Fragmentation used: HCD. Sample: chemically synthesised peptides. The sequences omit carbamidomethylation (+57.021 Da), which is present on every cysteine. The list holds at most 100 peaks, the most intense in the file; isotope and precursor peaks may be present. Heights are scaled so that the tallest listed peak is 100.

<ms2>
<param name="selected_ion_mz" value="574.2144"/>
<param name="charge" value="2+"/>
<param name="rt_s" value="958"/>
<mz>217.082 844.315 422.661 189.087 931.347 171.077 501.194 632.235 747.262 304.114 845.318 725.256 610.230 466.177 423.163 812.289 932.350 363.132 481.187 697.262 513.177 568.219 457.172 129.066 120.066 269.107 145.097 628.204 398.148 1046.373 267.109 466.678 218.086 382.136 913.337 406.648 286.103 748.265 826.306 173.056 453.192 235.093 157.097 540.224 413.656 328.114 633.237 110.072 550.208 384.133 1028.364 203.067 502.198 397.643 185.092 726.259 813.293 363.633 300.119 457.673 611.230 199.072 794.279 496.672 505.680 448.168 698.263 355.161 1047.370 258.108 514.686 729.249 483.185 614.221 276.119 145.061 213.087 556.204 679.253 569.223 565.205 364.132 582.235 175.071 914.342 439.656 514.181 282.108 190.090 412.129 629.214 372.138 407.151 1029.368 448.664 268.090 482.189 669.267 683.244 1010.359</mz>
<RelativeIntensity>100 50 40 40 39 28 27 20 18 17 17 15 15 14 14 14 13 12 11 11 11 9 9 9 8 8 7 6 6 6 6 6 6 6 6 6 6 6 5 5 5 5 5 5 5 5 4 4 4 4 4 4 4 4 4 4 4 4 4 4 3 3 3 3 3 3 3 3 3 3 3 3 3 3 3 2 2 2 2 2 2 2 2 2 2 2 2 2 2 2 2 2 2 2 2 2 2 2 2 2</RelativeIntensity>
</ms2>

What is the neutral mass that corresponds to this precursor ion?
1146.414 Da, which is the difference m/z − 1.00728 multiplied by 2.

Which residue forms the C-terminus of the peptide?
T = threonine.

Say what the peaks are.
110.072 immonium H | 120.066 y1+ | 157.097 int SP-CO | 175.071 int DS-CO | 185.092 int SP | 189.087 a2+ | 190.090 a2+ isotope | 199.072 b2-H2O+ | 203.067 int DS | 213.087 int PD | 217.082 b2+ | 218.086 b2+ isotope | 235.093 y2+ | 267.109 int HE | 269.107 int MH | 276.119 a3+ | 282.108 int DSP-H2O | 286.103 b3-H2O+ | 300.119 int DSP | 304.114 b3+ | 382.136 int HED | 384.133 int DMH | 398.148 int MHE | 413.656 y7-H2O++ | 422.661 y7++ | 423.163 y7++ isotope | 448.168 b8-H2O++ | 457.172 b8++ | 457.673 b8++ isotope | 466.177 y8++ | 466.678 y8++ isotope | 481.187 int PDMH | 482.189 int PDMH isotope | 483.185 y4-H2O+ | 501.194 y4+ | 502.198 y4+ isotope | 505.680 b9-H2O++ | 513.177 int DMHE | 514.181 int DMHE isotope | 514.686 b9++ | 565.205 precursor-H2O++ | 610.230 int PDMHE | 611.230 int PDMHE isotope | 614.221 y5-H2O+ | 632.235 y5+ | 633.237 y5+ isotope | 725.256 int PDMHED | 726.259 int PDMHED isotope | 729.249 y6-H2O+ | 747.262 y6+ | 748.265 y6+ isotope | 826.306 y7-H2O+ | 844.315 y7+ | 845.318 y7+ isotope | 913.337 b8+ | 914.342 b8+ isotope | 931.347 y8+ | 932.350 y8+ isotope | 1010.359 b9-H2O+ | 1028.364 b9+ | 1029.368 b9+ isotope | 1046.373 y9+ | 1047.370 y9+ isotope

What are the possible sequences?
TDSPDMHEDT
Match probability: 99%

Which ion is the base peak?
You are looking at b2+ at m/z 217.082, which corresponds to the first 2 residues (TD), charge 1+.